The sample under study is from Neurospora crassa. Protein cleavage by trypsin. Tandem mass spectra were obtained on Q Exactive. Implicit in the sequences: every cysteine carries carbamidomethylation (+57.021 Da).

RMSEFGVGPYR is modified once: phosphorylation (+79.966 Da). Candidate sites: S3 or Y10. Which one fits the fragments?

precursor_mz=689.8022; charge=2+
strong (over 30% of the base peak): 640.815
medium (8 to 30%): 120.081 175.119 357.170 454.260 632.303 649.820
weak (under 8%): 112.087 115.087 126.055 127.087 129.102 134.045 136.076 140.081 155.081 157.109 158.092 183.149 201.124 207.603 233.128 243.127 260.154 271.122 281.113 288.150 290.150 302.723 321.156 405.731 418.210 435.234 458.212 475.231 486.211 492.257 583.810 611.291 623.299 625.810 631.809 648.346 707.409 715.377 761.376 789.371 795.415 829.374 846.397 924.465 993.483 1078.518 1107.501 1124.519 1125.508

When tested against y4 at 492.257, y7 at 795.415 and y8 at 924.465, the placement at S3 holds and the placement at Y10 does not. The modification sits at S3, so the peptide is RMS(+79.97)EFGVGPYR.

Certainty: 99%
Peak assignments: 112.087 -> immonium R-NH3, 120.081 -> immonium F, 127.087 -> int GP-CO, 136.076 -> immonium Y, 155.081 -> int GP, 157.109 -> y1-H2O, 158.092 -> y1-NH3, 175.119 -> y1, 260.154 -> a2, 271.122 -> b2-NH3, 288.150 -> b2, 321.156 -> y2-NH3, 357.170 -> b3-H3PO4, 418.210 -> y3-NH3, 435.234 -> y3, 475.231 -> y4-NH3, 486.211 -> b4-H3PO4, 492.257 -> y4, 640.815 -> prec-H3PO4²⁺, 648.346 -> y6, 789.371 -> b7-H3PO4, 795.415 -> y7, 846.397 -> b8-H3PO4, 924.465 -> y8, 993.483 -> y9-H3PO4, 1124.519 -> y10-H3PO4